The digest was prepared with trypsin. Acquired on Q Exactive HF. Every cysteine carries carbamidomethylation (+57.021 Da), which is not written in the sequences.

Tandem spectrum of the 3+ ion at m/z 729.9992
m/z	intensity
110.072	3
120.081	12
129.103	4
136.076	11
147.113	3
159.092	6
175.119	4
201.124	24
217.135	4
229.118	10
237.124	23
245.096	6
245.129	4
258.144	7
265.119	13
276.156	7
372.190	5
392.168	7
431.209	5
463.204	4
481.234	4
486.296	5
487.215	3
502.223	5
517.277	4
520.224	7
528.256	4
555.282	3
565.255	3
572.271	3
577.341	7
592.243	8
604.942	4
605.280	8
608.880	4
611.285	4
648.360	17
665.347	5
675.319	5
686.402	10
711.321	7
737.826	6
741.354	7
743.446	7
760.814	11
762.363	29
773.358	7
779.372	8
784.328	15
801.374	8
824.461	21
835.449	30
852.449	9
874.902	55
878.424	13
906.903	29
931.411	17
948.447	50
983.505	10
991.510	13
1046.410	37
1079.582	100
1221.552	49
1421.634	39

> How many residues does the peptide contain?
Number of residues: 17.

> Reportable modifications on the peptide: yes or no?
Yes, list oxidation on M5.

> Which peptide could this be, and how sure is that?
DIFPM(+15.99)FAESWWNKEDEK
Est. probability: 0.99
Runners-up: none

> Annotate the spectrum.
m/z 120.08: Imm-F
m/z 129.10: y1-H2O+
m/z 147.11: y1+
m/z 159.09: Imm-W
m/z 201.12: a2+
m/z 229.12: b2+
m/z 258.14: y2-H2O+
m/z 276.16: y2+
m/z 372.19: internal NKE
m/z 463.20: internal PM(+15.99)FA
m/z 487.22: internal NKED
m/z 502.22: y4-H2O+
m/z 520.22: y4+
m/z 592.24: internal PM(+15.99)FAE
m/z 611.29: y9++
m/z 711.32: y11++
m/z 762.36: y6+
m/z 874.90: y14-CH4SO++
m/z 906.90: y14++
m/z 931.41: y7-NH3+
m/z 948.45: y7+
m/z 1221.55: y9+
m/z 1421.63: y11+

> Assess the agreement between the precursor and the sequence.
From the calculated m/z, 729.9946, an error of +6.3 ppm follows.

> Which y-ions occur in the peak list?
y1, y2, y4, y6, y7, y9, y11 and y14.

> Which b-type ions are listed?
b2.

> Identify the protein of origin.
SAG-related sequence protein SRS40D (BN1205_065640, V4ZJH8, Toxoplasma gondii), residues 285 to 301.